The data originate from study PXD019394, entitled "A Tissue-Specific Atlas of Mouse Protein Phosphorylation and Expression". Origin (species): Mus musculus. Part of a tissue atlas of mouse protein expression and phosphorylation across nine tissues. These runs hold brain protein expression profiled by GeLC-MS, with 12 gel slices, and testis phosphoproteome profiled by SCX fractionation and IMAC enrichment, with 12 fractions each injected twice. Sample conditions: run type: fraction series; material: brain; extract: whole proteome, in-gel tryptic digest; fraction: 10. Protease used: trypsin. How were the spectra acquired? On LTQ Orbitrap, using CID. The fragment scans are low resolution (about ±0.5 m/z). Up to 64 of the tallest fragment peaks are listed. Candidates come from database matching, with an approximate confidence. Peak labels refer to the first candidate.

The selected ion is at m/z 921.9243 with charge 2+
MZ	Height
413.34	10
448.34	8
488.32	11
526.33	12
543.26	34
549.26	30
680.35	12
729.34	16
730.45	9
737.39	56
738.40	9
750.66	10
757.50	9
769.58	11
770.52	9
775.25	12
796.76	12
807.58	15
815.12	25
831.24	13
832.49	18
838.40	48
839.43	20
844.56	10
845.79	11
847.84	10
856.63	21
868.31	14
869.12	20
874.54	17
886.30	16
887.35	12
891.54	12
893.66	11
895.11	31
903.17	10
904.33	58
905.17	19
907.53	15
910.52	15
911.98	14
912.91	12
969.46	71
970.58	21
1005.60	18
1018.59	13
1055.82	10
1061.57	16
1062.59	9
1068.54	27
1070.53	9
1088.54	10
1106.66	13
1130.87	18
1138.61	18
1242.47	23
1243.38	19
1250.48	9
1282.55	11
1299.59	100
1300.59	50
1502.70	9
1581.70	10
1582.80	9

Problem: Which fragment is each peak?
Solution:
413.34  b4-H2O
448.34  y4
526.33  b5-H2O
549.26  y5
680.35  y6
737.39  y7
738.40  y7 M+1
750.66  y14++
815.12  y15++
838.40  y8
839.43  y8 M+1
874.54  b8
969.46  y9
970.58  y9 M+1
1005.60  b9
1068.54  y10
1088.54  b10-H2O
1106.66  b10
1242.47  y11
1243.38  y11 M+1
1282.55  y12-NH3
1299.59  y12
1300.59  y12 M+1
1581.70  b15
1582.80  b15 M+1

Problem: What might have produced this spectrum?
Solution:
1. ITESIGC(pam)VMTGMTADSR, probability 0.90

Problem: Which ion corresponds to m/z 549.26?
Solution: The signal at m/z 549.26 corresponds to y5, namely the last 5 residues (TADSR), charge 1+.

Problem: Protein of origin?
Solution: Proteasome subunit alpha type-6 (Psma6, Q9QUM9), residues 72 to 88.